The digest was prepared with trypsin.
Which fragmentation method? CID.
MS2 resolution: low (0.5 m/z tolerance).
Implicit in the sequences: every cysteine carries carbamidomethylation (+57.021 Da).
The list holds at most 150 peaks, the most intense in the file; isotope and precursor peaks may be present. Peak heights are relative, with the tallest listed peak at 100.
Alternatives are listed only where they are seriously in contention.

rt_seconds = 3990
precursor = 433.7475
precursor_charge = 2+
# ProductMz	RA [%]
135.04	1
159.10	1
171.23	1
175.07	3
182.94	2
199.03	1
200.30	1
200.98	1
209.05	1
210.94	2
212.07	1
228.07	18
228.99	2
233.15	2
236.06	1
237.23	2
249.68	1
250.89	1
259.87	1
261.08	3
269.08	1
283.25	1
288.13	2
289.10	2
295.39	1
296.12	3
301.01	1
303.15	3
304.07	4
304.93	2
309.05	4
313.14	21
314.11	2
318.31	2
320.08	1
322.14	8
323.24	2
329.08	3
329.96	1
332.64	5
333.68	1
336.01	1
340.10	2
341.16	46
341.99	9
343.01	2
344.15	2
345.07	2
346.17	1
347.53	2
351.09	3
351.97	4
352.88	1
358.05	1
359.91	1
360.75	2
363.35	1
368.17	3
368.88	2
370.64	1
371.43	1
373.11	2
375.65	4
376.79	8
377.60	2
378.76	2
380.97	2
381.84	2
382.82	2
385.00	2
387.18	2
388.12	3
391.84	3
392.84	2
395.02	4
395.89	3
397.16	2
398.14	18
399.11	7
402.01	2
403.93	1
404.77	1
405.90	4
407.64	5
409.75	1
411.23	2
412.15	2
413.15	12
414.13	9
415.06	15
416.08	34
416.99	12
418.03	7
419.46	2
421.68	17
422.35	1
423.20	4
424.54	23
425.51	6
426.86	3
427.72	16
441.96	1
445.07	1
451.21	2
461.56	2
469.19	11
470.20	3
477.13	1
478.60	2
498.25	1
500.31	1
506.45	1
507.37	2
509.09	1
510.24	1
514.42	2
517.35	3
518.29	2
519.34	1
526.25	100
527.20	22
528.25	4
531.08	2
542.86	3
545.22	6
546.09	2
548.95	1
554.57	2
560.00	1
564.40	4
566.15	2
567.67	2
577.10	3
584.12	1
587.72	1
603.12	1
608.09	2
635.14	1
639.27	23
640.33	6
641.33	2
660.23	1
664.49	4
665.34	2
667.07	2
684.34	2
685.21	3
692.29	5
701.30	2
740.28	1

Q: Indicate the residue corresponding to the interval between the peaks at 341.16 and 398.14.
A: The match is glycine (G): gap 56.98, residue mass 57.02.

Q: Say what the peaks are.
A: 175.07 is y1, 228.07 is b3, 313.14 is a4, 322.14 is y2, 341.16 is b4, 376.79 is y6^2, 398.14 is b5, 424.54 is precursor-H2O^2, 469.19 is y3, 470.20 is y3+i, 526.25 is y4, 545.22 is b6, 546.09 is b6+i, 639.27 is y5, 640.33 is y5+i, 692.29 is b7

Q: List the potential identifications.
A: GGLLGFFR
Probability correct: 0.99

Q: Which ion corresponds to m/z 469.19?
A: Peak m/z 469.19 -> y3: the last 3 residues (FFR), charge 1+.

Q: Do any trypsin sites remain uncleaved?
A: None.